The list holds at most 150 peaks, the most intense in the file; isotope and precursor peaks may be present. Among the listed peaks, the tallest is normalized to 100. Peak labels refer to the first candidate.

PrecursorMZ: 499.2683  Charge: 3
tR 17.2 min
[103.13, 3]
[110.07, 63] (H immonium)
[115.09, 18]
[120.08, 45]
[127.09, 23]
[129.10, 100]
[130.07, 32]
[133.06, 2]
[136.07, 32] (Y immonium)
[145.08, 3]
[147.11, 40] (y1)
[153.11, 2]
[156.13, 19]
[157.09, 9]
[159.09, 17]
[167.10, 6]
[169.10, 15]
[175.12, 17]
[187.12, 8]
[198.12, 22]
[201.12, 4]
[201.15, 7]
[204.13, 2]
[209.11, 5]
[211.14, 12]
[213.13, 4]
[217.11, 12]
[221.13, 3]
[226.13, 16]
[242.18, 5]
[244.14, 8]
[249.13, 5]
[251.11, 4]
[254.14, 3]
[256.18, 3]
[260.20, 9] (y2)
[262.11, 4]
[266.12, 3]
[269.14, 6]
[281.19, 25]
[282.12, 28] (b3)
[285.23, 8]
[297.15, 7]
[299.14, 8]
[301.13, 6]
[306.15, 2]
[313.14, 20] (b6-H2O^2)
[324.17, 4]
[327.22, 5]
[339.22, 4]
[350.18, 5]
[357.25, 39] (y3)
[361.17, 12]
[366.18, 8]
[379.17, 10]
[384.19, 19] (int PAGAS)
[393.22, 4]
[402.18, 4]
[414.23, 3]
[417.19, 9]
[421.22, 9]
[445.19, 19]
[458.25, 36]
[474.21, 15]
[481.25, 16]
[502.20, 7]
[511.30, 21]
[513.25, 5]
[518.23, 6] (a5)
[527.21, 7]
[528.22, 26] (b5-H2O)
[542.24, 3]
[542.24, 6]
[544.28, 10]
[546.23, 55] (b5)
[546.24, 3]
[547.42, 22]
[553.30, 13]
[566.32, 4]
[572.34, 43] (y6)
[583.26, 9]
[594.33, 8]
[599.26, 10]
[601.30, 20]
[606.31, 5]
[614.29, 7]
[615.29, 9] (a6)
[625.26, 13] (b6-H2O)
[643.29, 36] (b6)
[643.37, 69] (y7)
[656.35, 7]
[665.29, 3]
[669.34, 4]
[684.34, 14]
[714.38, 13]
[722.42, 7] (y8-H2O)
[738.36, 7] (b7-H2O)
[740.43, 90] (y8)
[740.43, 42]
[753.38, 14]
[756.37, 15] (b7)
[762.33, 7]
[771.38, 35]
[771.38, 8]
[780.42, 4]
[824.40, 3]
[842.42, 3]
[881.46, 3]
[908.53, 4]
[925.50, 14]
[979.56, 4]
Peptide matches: {"SGHYTPIPAGASPLK": 0.99}
Calculated mass: 1494.7831 Da; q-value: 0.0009

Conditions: Proteolysis was carried out with trypsin.